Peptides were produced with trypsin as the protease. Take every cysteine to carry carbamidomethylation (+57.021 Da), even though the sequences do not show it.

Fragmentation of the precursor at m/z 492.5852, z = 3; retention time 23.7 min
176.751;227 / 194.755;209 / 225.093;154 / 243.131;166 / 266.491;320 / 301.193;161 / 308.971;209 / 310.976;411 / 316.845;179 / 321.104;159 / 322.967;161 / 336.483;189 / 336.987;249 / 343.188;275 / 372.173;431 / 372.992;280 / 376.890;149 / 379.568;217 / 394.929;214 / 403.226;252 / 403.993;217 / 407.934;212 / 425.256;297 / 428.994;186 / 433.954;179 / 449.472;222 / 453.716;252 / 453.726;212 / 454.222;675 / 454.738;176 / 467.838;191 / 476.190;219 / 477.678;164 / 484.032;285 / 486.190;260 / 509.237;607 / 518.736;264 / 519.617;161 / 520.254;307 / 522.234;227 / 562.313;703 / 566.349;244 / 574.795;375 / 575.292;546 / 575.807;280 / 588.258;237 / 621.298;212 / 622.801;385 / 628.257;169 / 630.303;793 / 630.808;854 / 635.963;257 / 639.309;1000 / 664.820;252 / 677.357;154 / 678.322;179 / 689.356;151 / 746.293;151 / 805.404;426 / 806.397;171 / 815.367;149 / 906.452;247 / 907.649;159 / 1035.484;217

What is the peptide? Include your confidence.
VVELETQDHIHR
Estimated confidence: 99%

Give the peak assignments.
372.173 is internal ELE | 425.256 is y3+ | 453.726 is y7++ | 509.237 is y8-H2O++ | 562.313 is y4+ | 574.795 is y9++ | 630.303 is y10-H2O++ | 630.808 is y10-NH3++ | 639.309 is y10++ | 677.357 is y5+ | 805.404 is y6+ | 906.452 is y7+ | 1035.484 is y8+

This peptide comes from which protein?
EVI5-like protein (EVI5L, Q96CN4), residues 583 to 594.

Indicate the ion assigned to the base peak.
m/z 639.309 is labelled y10++, which refers to the last 10 residues (ELETQDHIHR), charge 2+.

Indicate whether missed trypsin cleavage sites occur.
No missed cleavages.